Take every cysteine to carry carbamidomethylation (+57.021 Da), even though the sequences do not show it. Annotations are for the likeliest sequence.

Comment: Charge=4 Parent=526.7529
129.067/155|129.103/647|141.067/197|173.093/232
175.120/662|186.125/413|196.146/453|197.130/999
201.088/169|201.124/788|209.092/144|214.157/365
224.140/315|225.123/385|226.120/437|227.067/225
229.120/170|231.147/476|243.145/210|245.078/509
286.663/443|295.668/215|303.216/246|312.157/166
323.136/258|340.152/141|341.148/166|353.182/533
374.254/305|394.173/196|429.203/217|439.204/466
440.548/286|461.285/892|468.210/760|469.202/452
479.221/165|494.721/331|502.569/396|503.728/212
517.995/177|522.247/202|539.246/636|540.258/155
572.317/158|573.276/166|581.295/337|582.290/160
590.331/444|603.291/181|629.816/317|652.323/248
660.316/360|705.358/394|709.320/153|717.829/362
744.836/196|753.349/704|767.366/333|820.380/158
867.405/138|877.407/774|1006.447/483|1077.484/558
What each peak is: 173.093 = int. AE-CO | 175.120 = y1 | 201.088 = int. AE | 201.124 = int. DI-CO | 214.157 = a2 | 224.140 = b2-H2O | 225.123 = b2-NH3 | 227.067 = int. ED-H2O | 229.120 = int. DI | 231.147 = y4^2 | 243.145 = int. NK | 245.078 = int. ED | 286.663 = y5-H2O^2 | 295.668 = y5^2 | 303.216 = y2 | 353.182 = y6^2 | 374.254 = y3 | 429.203 = int. EDIA | 439.204 = y8^2 | 440.548 = y12^3 | 461.285 = y4 | 468.210 = b4-H2O | 494.721 = y9-H2O^2 | 502.569 = y14^3 | 503.728 = y9^2 | 522.247 = prec-H2O^4 | 539.246 = y10^2 | 540.258 = y15^3 | 572.317 = y5-H2O | 581.295 = b5-H2O | 590.331 = y5 | 603.291 = y11^2 | 660.316 = y12^2 | 705.358 = y6 | 709.320 = y13-NH3^2 | 717.829 = y13^2 | 744.836 = y14-NH3^2 | 753.349 = y14^2 | 767.366 = b7-H2O | 820.380 = y7 | 867.405 = y16^2 | 877.407 = y8 | 1006.447 = y9 | 1077.484 = y10
ID: QLEDIADNKAEGDDESAKR
How sure: 0.99
Not ruled out: nothing close
PTMs: none
Monoisotopic mass: 2102.9716 Da
Explained intensity: 73%
Backbone bonds with an ion: 16 of 18
Order not fixed by the main ion series: Q1-E3

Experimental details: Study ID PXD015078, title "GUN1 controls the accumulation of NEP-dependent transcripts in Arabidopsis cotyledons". Sampled organism(s): Arabidopsis thaliana. The sample: strain: Col-0; genotype: wild type; material: seedlings (cotyledons); treatment: lincomycin; time: 6 days after sowing; extract: soluble protein fraction. The sample was digested using trypsin. Run on Q Exactive.